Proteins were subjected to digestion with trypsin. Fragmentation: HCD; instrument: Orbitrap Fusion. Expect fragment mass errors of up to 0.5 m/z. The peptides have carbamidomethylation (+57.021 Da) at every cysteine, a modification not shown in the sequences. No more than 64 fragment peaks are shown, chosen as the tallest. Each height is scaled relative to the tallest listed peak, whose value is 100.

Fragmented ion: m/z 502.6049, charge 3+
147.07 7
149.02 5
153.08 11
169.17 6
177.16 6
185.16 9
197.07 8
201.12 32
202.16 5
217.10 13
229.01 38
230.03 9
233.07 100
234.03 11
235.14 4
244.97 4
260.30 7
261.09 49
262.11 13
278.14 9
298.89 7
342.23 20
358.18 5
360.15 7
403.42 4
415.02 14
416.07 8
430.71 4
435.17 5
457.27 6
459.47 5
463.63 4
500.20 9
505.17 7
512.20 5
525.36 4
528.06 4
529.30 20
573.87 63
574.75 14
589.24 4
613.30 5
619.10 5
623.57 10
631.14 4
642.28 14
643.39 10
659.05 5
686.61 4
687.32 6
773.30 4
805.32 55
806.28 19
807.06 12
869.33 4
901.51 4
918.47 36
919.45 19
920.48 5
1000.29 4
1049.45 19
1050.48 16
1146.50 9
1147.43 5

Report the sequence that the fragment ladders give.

Precursor m/z = 502.6049, charge = 3+, neutral mass = 1504.793 Da.

Stepping through the y ions from the C-terminus, beginning from water plus a proton (19.018):
y1 147.07: +128.05 = K/Q
y2 278.14: +131.07 = M
y3 415.02: +136.88 = H
y4 529.30: +114.28 = N
y5 642.28: +112.98 = L/I
y6 805.32: +163.04 = Y
y7 918.47: +113.15 = L/I
y8 1049.45: +130.98 = M
y9 1146.50: +97.05 = P
Subtracting the last y ion from MH+: 359.30 = a gap of unknown composition

Series: b; read from: N-terminus; start: a proton (1.007):
b2 261.09: +260.08 = tentatively E + M, or F + L/I, or L/I + M(+15.99), or P + Y, order unknown
b3 360.15: +99.06 = V
b4 457.27: +97.12 = P

These steps get as far as <gap 260.08>VPMLYLNHM(K/Q), leaving the gaps open. Read L as L or I.

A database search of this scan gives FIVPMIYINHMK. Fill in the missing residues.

260.08: FI, 260.152 by calculation
Total: 1504.793 Da calculated, 1504.793 Da from the precursor.

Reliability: 99%
Identified fragments: 147.07 = y1 | 229.01 = b4²⁺ | 233.07 = a2 | 261.09 = b2 | 278.14 = y2 | 342.23 = b6-H2O²⁺ or b3-H2O | 360.15 = b3 | 415.02 = y3 | 457.27 = b4 | 512.20 = y4-NH3 | 525.36 = y8²⁺ | 529.30 = y4 | 573.87 = y9²⁺ | 623.57 = y10²⁺ | 642.28 = y5 | 805.32 = y6 | 806.28 = y6 M+1 | 918.47 = y7 | 919.45 = y7 M+1 | 1049.45 = y8 | 1146.50 = y9 | 1147.43 = y9 M+1